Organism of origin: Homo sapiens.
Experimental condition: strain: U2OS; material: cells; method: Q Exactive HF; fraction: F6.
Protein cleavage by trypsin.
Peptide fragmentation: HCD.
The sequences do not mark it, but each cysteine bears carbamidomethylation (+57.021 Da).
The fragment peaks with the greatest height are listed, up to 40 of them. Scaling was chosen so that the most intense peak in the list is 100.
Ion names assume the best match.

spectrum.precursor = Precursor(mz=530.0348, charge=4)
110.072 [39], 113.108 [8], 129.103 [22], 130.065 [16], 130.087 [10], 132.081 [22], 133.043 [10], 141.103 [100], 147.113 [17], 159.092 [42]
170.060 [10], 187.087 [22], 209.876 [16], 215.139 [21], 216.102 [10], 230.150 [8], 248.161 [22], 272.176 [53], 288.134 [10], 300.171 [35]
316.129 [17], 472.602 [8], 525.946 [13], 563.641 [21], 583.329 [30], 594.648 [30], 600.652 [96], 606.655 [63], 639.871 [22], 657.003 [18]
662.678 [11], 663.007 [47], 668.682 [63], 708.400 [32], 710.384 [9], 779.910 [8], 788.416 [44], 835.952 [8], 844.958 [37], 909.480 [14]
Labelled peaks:
imm. H	110.072
y1-H2O+	129.103
y1-NH3+	130.087
imm. C(cam)	133.043
y1+	147.113
imm. W	159.092
y2-H2O+	230.150
y2+	248.161
a2+	272.176
int. WE-CO	288.134
b2+	300.171
int. WE	316.129
y11+++	472.602
y12+++	525.946
y13+++	563.641
y9++	583.329
y14+++	606.655
y10++	639.871
y15+++	668.682
y11++	708.400
y6+	710.384
y12-NH3++	779.910
y12++	788.416
y13-H2O++	835.952
y13++	844.958
y14++	909.480
Assignment: LWELCHLWLRPEVHTK (secure)
Chemical formula: C99H149N27O23S; Error: +2.9 ppm; Explained intensity: 61%; Cleavages seen: 10 of 15; Protein match: Zinc finger protein 396 (ZNF396, Q96N95); Residues: 73-88; Order not shown by the fragments: W8-R10, P11-H14